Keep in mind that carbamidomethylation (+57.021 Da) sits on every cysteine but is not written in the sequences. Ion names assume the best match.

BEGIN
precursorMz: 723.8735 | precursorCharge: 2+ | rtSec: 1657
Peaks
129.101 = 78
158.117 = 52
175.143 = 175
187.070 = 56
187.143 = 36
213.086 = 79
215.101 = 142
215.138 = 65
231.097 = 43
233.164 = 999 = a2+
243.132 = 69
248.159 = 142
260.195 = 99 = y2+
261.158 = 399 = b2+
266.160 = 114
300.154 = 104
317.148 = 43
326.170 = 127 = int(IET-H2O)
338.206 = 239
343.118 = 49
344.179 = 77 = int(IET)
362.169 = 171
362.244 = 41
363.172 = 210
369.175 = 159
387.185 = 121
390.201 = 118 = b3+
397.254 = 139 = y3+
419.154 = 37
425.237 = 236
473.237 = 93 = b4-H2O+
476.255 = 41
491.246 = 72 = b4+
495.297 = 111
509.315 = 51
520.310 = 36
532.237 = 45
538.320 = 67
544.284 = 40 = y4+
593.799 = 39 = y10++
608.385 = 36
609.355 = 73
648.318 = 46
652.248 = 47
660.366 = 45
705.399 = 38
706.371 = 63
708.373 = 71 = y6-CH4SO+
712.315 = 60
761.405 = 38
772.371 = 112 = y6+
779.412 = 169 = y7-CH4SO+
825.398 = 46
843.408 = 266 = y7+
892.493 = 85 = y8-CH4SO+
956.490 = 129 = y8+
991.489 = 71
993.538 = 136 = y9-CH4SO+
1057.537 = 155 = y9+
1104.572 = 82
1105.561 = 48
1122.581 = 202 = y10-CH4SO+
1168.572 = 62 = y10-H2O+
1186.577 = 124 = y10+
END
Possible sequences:
1. FIETLANNM(ox)HKL (confidence 90%)
Calculated mass: 1445.7337 Da
Precursor error: -0.9 ppm
Matched intensity: 51%
Taxon: Flavobacterium johnsoniae
Neutral mass: 1445.732 Da

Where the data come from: The sample comes from Flavobacterium johnsoniae UW101. Sample details: strain: UW101; material: soluble fraction; extract: SDS-PAGE gel bands, trypsin digest. The peptides come from proteins digested with trypsin. Recorded on Orbitrap Fusion Lumos.